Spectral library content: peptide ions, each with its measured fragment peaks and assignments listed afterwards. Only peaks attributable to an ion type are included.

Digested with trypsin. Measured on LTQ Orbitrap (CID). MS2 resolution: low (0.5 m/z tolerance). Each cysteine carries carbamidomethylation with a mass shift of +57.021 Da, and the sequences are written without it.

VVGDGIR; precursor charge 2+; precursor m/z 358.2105
171.1,183 = a2
199.1,232 = b2
345.3,38 = y3
371.3,15 = b4
517.3,999 = y5
518.5,27 = y5 13C
616.5,31 = y6
Confidence in the match: 0.98

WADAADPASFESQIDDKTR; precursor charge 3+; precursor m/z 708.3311
690.0,33 = y12-H2O++
747.7,410 = y13++
805.3,188 = y14++
840.7,381 = y15++
876.4,240 = y16++
933.8,999 = y17++
968.9,33 = y18++
Confidence in the match: 0.99

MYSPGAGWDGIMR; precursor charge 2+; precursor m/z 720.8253
267.3,74 = a2
295.2,51 = b2
306.3,34 = y2
382.2,146 = b3
476.4,149 = y4
530.4,999 = y10++
565.1,729 = y11-H2O++
573.8,493 = y11++
589.3,67 = b6-H2O
591.3,127 = y5
607.2,81 = b6
777.4,41 = y6
834.5,247 = y7
835.6,97 = y7 13C
937.5,38 = a9
962.6,113 = y9
1059.6,581 = y10
1060.7,192 = y10 13C
1146.5,212 = y11
1147.7,99 = y11 13C
1266.6,37 = b12
Confidence in the match: 0.99